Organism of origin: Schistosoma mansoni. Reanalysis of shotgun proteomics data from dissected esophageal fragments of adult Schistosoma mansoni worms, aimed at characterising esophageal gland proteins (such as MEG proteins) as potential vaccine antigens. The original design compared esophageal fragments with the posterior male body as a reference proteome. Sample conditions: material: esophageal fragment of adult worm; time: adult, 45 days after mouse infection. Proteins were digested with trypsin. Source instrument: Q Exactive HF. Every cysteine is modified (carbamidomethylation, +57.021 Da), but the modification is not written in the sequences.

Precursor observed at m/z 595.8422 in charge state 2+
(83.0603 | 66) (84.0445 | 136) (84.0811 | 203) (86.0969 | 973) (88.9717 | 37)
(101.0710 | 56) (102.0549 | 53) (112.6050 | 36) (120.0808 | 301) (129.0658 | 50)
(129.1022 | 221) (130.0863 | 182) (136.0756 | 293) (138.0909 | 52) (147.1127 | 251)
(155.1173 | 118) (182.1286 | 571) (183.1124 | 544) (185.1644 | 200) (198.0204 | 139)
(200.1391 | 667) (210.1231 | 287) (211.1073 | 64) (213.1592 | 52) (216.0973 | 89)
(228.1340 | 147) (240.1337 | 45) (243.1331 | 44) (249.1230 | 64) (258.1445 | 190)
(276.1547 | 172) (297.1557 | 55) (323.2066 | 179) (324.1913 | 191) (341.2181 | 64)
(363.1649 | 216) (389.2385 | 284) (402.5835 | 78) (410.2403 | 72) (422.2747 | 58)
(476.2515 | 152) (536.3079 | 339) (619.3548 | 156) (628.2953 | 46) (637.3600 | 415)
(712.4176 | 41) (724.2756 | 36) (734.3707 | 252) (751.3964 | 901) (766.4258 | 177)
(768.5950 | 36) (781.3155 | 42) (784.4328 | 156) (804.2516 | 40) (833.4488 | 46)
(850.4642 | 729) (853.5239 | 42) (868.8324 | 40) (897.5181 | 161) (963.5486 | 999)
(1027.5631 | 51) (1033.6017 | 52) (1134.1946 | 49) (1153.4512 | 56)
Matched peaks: 147.11 [y1 +K] | 276.15 [y2 +E] | 389.24 [y3 +L] | 536.31 [y4 +F] | 637.36 [y5 +T] | 751.40 [y6 +N] | 850.46 [y7 +V] | 963.55 [y8 +L] | 228.13 [b2 +QV] | 341.22 [b3 +L] | 129.10 [y1-H2O] | 130.09 [y1-NH3] | 258.14 [y2-H2O] | 734.37 [y6-NH3] | 210.12 [b2-H2O] | 211.11 [b2-NH3] | 323.21 [b3-H2O] | 324.19 [b3-NH3] | 422.27 [b4-H2O] | 784.43 [b7-H2O] | 897.52 [b8-H2O] | 101.07 [a1] | 200.14 [a2] | 185.16 [internal-VL-CO] | 213.16 [internal-VL] | 216.10 [internal-NT] | 243.13 [internal-LE] | 249.12 [internal-TF] | 363.16 [internal-NTF] | 476.25 [internal-NTFL] | 84.04 [Imm-E-H2O] | 84.08 [Imm-K-NH3] | 86.10 [Imm-L/I] | 102.05 [Imm-E] | 120.08 [Imm-F]
First choice: QVLVNTFLEK, 0.99
Modifications: none; Calculated mass: 1189.6707 Da; Precursor mass error: -0.7 ppm; Bonds covered: 8 of 9; From protein: Uncharacterized protein (A0A3Q0KHR9); Location: 21-30; Taxon: Schistosoma mansoni